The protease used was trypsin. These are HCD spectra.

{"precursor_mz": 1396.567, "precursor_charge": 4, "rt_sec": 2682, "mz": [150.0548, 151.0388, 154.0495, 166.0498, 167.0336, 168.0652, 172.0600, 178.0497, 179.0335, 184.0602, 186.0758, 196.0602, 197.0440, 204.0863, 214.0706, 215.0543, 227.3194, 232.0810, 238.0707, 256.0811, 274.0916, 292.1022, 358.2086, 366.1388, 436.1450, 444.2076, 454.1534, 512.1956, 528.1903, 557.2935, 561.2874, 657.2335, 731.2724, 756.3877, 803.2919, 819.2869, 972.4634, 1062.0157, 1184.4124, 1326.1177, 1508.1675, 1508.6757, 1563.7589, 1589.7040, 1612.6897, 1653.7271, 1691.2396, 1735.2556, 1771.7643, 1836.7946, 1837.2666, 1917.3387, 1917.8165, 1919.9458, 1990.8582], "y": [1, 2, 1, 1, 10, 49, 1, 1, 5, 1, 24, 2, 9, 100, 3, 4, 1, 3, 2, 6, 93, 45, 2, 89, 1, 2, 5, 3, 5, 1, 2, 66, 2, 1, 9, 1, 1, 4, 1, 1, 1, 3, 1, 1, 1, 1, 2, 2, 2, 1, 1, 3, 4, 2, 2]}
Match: SVQEIQATFFYFTPN(+3663.29)K
Estimated probability: 90%
Mods: an N-glycan of composition HexNAc6Hex7Fuc1NeuAc4 on N15; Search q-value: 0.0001; Precursor neutral mass: 5582.239 Da; Residues whose order the peaks leave open: S1-E4, Q6-A7, T8-T13, P14-K16
Annotated peaks:
ox HexNAc 204.0863
ox NeuAc-H2O 274.0916
ox HexHexNAc 366.1388
ox HexHexNAcNeuAc 657.2335
ox HexNAc-2H2O 168.0652
ox NeuAc 292.1022
ox HexNAc-H2O 186.0758
ox Hex2HexNAc 528.1903
Y1++ 1062.0157
ox HexHexNAcFuc 512.1956
b4 444.2076
Y0 1919.9458
y3 358.2086
b5 557.2935
b7 756.3877